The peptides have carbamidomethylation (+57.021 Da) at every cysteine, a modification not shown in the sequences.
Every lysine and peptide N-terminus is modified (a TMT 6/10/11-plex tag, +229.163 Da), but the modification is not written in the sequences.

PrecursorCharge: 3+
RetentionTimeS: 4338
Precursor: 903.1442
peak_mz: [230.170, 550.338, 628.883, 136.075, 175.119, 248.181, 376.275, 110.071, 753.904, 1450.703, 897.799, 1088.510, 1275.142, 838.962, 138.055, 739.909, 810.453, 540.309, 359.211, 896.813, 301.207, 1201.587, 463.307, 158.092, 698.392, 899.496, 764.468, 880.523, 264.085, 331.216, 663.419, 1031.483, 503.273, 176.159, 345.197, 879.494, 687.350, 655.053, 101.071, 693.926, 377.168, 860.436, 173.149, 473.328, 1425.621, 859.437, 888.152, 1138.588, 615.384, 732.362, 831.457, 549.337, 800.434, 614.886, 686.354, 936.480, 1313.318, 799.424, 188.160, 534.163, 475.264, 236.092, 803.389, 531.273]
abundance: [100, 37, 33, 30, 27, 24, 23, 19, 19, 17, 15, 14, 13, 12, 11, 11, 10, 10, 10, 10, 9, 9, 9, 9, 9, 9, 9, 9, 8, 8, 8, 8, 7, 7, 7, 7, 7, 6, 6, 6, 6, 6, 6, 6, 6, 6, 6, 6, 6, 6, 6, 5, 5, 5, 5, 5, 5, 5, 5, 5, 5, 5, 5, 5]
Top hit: AYKEELEGQLGPMAQETQAR
Chance of being right: 90%
Modified residues: only the fixed ones
Molecular formula: C111[13C]8H193N29[15N]2O38S
Theoretical neutral mass: 2706.4053 Da
Error: +2.0 ppm
Cleavages seen: 9 of 19
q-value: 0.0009
Marked peaks: y(1) 175.119, y(4) 475.264, y(6) 732.362, y(7) 803.389, y(9) 1031.483, y(10) 1088.510, y(11) 1201.587, b(1) 301.207, b(5)++ 540.309, b(9)++ 753.904, b(10)++ 810.453, b(11)++ 838.962, y(1)-NH3 158.092, immonium Q 101.071, immonium Y 136.075, intact tag 230.170

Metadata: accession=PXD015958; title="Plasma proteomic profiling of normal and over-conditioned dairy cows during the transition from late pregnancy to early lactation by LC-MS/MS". The sample was sourced from Bos taurus. The sample: strain: Holstein; material: blood plasma. Proteins were digested with trypsin. Run on Q Exactive Plus.